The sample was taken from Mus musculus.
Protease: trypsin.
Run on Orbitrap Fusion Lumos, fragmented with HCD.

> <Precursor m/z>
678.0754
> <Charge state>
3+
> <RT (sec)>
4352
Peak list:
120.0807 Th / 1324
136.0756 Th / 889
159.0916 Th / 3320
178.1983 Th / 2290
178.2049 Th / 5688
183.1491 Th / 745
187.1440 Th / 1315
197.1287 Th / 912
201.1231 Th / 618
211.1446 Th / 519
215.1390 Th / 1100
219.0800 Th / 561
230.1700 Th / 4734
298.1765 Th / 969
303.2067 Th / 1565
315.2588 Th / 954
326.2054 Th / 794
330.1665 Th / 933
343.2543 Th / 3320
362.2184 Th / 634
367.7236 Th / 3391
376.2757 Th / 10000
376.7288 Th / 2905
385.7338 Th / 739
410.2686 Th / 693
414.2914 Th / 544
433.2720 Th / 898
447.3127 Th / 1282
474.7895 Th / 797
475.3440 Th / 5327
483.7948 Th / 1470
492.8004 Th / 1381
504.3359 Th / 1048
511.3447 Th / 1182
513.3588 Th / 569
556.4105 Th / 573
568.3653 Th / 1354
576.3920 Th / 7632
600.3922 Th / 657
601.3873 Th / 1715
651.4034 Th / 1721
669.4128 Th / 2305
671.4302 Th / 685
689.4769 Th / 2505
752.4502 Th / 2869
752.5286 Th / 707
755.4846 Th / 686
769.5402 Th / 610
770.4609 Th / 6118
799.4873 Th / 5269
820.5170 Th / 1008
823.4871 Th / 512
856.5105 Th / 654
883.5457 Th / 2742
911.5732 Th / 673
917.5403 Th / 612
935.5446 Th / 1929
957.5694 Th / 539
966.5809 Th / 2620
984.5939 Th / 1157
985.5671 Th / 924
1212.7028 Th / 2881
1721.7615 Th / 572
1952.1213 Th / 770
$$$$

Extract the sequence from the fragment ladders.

Neutral mass 2031.204 Da (precursor m/z 678.0754, 3+).

y ladder, read from the C-terminal end, beginning with water plus a proton (19.018):
y1 376.2757: +357.2579 = K(+229.16)
y2 475.3440: +99.0683 = V
y3 576.3920: +101.0480 = T
y4 689.4769: +113.0849 = L/I
y5 820.5170: +131.0401 = M
y6 935.5446: +115.0276 = D
From the final y ion to the full peptide (MH+): 1096.67 = an unread stretch

We read the b series from the N-terminus, starting from a proton (1.007):
b1 343.2543: +342.2470 = L/I with the terminal +229.16
b3 511.3447: +168.0904 = maybe A + P; order not shown
b4 568.3653: +57.0206 = G
b5 669.4128: +101.0475 = T
b6 770.4609: +101.0481 = T
b7 883.5457: +113.0848 = L/I
b8 984.5939: +101.0482 = T
b10 1212.7028: +228.1089 = maybe D + L/I, or E + V, or M + P; order not shown

Across the two ladders, b 984.5939 to the complement of y 935.5446: 113.08 = L/I

That gives [TMT6plex]-L{168.0904}GTTLTLDMLTVK[TMT6plex]; these steps do not settle the rest. L = Leu or Ile.

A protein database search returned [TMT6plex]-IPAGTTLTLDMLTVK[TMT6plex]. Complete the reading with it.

168.0904 Da is PA, whose residues add up to 168.090.
The whole peptide comes to 2031.206 Da, against 2031.204 measured.

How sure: 99%
Annotated peaks:
  187.1440 int. TL-28
  197.1287 int. TL-18
  201.1231 int. TV
  215.1390 int. TL
  230.1700 tag ion
  315.2588 a1
  330.1665 int. TLD
  343.2543 b1
  376.2757 y1
  475.3440 y2
  511.3447 b3
  568.3653 b4
  576.3920 y3
  651.4034 b5-18
  669.4128 b5
  689.4769 y4
  752.4502 b6-18
  770.4609 b6
  820.5170 y5
  883.5457 b7
  917.5403 y6-18
  935.5446 y6
  966.5809 b8-18
  984.5939 b8
  1212.7028 b10